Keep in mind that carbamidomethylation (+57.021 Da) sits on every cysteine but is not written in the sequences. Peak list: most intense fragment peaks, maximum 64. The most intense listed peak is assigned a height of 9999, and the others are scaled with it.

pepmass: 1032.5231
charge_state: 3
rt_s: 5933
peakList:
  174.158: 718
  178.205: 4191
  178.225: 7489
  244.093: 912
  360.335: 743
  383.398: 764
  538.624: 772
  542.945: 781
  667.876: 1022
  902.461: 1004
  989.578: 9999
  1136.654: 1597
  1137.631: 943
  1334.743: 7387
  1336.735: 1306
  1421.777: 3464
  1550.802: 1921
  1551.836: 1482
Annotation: {"244.093": "internal DQ", "667.876": "y11^2", "902.461": "b8", "989.578": "y8", "1136.654": "y9", "1334.743": "y11", "1421.777": "y12", "1550.802": "y13"}
Peptide: TDTAK[GG]SLAESLDQAESPTFPYLNTLLR, probability 60%
Observed mass: 3094.547 Da

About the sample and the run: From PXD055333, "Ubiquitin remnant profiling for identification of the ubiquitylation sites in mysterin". The sample is from Homo sapiens. Conditions of this sample: strain: HEK293T; material: cells; genotype: mysterin RING finger and ATPase mutant (H4014N/K2426A/K2775A) overexpression; extract: K-ε-GG ubiquitin remnant peptide enrichment. Digested with trypsin. Run on Orbitrap Fusion Lumos, fragmented with HCD.